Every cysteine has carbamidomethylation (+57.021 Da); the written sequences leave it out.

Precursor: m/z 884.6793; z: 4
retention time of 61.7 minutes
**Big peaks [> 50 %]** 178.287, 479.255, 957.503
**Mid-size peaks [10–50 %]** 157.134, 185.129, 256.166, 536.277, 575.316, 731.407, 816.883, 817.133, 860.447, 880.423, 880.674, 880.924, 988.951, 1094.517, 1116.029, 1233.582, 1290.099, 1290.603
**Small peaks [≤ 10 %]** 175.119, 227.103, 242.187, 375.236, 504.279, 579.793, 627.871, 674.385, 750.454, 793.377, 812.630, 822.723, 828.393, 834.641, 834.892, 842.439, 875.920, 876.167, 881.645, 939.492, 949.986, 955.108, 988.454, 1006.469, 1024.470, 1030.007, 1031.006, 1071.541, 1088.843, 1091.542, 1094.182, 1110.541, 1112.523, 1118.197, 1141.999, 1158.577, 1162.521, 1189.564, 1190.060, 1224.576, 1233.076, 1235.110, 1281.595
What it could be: {"ALAPLGNLIAFDVHSTDYCGDFSNPEGVAETVR": "firm, 99%"}
Molecular formula: C155H235N41O52S
Calculated mass: 3534.6725 Da
Mass error: +4.4 ppm
Share of listed intensity explained: 69%
Backbone bonds with an ion: 16 of 32
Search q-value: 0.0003
Organism: Escherichia coli
Precursor neutral mass: 3534.688 Da
Order not shown by the fragments: A1-L2, P4-L8, I9-Y18, G20-D21, T31-V32
Assigned peaks: 157.134 a2; 175.119 y1; 185.129 b2; 227.103 int. PE; 256.166 b3; 375.236 y3; 479.255 y9++; 504.279 y4; 536.277 y10++; 575.316 y5; 579.793 y11++; 674.385 y6; 731.407 y7; 750.454 b8; 842.439 y8-H2O; 860.447 y8; 880.423 p-NH3++++; 880.674 p-NH3++++ isotope; 880.924 p-NH3++++ 2nd isotope; 939.492 y9-H2O; 949.986 b18++; 957.503 y9; 1030.007 b19++; 1071.541 y10; 1094.182 y30+++; 1094.517 y30+++ isotope; 1116.029 b21++; 1158.577 y11; 1189.564 b22++; 1190.060 b22++ isotope; 1224.576 b23-NH3++; 1233.076 b23++; 1233.582 b23++ isotope; 1281.595 b24-NH3++; 1290.099 b24++; 1290.603 b24++ isotope

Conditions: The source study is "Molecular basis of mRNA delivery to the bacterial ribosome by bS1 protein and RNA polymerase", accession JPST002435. Source organism: Escherichia coli. Experimental condition: fraction: peptide SEC fraction 5. Proteolysis was carried out with trypsin. Data were collected with HCD fragmentation on Orbitrap Fusion Lumos.